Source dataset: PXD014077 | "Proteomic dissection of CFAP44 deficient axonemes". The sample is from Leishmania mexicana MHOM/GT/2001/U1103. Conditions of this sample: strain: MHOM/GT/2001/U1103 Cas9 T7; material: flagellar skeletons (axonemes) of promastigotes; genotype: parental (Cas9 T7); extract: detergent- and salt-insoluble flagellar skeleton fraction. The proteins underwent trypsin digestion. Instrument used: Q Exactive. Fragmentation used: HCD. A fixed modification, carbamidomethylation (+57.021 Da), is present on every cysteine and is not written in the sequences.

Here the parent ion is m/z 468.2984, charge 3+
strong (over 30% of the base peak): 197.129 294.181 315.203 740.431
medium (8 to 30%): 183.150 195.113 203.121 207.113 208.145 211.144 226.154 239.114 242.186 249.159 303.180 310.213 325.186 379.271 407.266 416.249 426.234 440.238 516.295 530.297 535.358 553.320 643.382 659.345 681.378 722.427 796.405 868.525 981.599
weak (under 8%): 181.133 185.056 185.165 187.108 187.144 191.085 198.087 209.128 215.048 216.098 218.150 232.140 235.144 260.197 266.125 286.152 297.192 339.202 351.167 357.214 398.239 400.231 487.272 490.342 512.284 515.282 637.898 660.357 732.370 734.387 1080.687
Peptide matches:
* KPPVIKPINTPAK	99%
Modifications: none
Elemental formula: C66H115N17O16
Calculated mass: 1401.8708 Da
Precursor mass error: +1.9 ppm
Cleavages seen: 11 of 12
From protein: Flagellum targeting protein kharon1 (LMXM_36_5850, E9AU20)
Location: 301-313
Residues the ladder does not order: A12-K13
What each peak is:
y7+: 740.431
y3+: 315.203
int. PPV: 294.181
b5+: 535.358
int. PPVI: 407.266
y5+: 530.297
int. PVI: 310.213
y9+: 981.599
b2+: 226.154
y8+: 868.525
int. PINT: 426.234
y7-H2O+: 722.427
y4+: 416.249
int. PIN: 325.186
b2-H2O+: 208.145
y6+: 643.382
y2+: 218.150
b2-NH3+: 209.128
y10+: 1080.687
y4-H2O+: 398.239
y5-H2O+: 512.284
y3-H2O+: 297.192
y12++: 637.898